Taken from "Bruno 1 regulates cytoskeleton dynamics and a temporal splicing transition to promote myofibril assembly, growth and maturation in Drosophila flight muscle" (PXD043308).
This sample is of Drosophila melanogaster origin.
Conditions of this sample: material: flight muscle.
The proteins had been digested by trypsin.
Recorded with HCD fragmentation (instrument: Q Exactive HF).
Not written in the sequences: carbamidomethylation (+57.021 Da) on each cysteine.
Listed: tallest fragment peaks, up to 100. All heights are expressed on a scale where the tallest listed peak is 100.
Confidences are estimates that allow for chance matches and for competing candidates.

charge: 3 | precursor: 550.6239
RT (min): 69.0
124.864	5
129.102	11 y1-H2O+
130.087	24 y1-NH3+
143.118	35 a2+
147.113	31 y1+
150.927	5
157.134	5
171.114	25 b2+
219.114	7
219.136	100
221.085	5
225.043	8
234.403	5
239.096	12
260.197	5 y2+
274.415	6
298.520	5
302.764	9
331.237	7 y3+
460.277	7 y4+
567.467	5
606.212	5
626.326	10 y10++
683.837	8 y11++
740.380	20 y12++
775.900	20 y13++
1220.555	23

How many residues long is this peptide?
14 residues in total.

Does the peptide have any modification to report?
No reportable modification.

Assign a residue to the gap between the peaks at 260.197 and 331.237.
Peak-to-peak difference 71.040; matches alanine (A), residue mass 71.037.

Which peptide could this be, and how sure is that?
VALDMFERVEEAIK (confidence 99%)

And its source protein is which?
Small ribosomal subunit protein mS39 (Ptcd3, A1Z9A8), residues 526 to 539.